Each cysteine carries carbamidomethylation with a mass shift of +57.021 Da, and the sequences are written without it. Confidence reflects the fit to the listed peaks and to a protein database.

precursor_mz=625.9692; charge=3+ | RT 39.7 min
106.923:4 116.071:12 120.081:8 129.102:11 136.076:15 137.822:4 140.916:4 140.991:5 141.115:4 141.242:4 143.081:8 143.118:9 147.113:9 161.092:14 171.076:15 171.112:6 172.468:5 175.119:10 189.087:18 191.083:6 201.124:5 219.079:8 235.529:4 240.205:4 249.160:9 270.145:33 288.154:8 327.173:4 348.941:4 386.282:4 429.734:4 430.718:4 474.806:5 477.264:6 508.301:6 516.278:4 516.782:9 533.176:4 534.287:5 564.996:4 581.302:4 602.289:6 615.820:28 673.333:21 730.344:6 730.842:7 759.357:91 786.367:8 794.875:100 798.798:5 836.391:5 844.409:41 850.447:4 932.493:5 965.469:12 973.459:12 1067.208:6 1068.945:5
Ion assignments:
175.119,y1 +R
477.264,y9++
534.287,y10++ +N
615.820,y11++ +Y
673.333,y12++ +D
730.842,y13++ +D
759.357,y14++ +G
794.875,y15++ +A
844.409,y16++ +V
189.087,b2 +ST
288.154,b3 +V
508.301,y4-NH3
786.367,y15-NH3++
171.076,b2-H2O
270.145,b3-H2O
161.092,a2
143.118,internal VA-CO
171.112,internal VA
201.124,internal TV
136.076,Y immonium
Hits:
1. STVAGDDYNQGSGVPRPR (secure, 99%)
Modified residues: none | Calculated mass: 1874.8871 Da | Mass error: -0.7 ppm | Cleavages seen: 9 of 17 | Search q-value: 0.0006 | Measured neutral mass: 1874.886 Da | Order not fixed by the main ion series: S1-T2, Q10-P17

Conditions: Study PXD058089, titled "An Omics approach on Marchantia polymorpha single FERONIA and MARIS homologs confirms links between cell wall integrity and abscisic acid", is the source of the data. The sample analysed here came from Marchantia polymorpha. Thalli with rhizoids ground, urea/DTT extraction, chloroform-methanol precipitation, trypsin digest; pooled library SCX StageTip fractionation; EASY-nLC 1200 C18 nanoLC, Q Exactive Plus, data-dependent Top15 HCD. The sample: run type: fraction series; material: thallus with rhizoids; pooled conditions: Tak-1, Tak-2, Mpfer-1, Mpmri-1; extract: strong cation exchange fractionation; fraction: SCX fraction 7. Proteins were cut into peptides with trypsin. Instrument and fragmentation method: Q Exactive Plus, HCD.